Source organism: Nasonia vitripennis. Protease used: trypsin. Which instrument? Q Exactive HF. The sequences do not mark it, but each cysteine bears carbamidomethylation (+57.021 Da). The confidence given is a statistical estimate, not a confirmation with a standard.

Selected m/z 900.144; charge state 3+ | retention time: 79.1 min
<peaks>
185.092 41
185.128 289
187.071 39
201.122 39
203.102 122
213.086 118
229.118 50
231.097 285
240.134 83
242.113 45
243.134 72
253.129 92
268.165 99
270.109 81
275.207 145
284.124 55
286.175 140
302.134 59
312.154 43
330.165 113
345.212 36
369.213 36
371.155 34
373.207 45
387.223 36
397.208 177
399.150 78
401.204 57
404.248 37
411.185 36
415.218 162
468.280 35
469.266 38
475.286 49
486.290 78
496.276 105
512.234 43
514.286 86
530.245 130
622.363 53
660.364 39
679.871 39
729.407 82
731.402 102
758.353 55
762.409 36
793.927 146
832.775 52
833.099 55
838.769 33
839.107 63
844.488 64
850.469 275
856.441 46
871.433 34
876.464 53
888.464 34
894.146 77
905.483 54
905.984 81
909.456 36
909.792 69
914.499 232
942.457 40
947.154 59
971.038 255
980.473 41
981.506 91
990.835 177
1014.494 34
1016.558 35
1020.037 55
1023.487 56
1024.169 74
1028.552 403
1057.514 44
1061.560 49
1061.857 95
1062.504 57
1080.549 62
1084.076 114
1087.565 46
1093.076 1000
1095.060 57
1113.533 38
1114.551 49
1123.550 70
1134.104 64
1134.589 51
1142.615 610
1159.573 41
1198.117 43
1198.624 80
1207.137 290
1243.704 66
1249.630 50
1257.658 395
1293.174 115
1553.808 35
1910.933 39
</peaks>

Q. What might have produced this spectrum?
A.
- LATEVEDLQLEVDRATAIANAAEKK	99%

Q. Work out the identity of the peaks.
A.
b2+ 185.128
internal EV-CO 201.122
internal TE-CO 203.102
internal TE-H2O 213.086
internal EV 229.118
internal TE 231.097
internal LE 243.134
b3-H2O+ 268.165
y2+ 275.207
internal ATE-H2O 284.124
b3+ 286.175
internal ATE 302.134
internal TEV-H2O 312.154
internal TEV 330.165
y3-NH3+ 387.223
b4-H2O+ 397.208
internal ATEV 401.204
y3+ 404.248
b4+ 415.218
y4+ 475.286
a5+ 486.290
b5-H2O+ 496.276
b5+ 514.286
y12++ 622.363
y6+ 660.364
y13++ 679.871
y14++ 729.407
y7+ 731.402
b7+ 758.353
y15++ 793.927
y23+++ 838.769
y23+++ M+1 839.107
y8+ 844.488
y16++ 850.469
b8+ 871.433
p-H2O+++ 894.146
y17-H2O++ 905.483
y17-NH3++ 905.984
y17++ 914.499
y18++ 971.038
b19++ 1020.037
y19++ 1028.552
y20-H2O++ 1084.076
y20++ 1093.076
y21-NH3++ 1134.104
y21++ 1142.615
y22-H2O++ 1198.117
y22-NH3++ 1198.624
y22++ 1207.137
y12+ 1243.704
y23++ 1257.658
y24++ 1293.174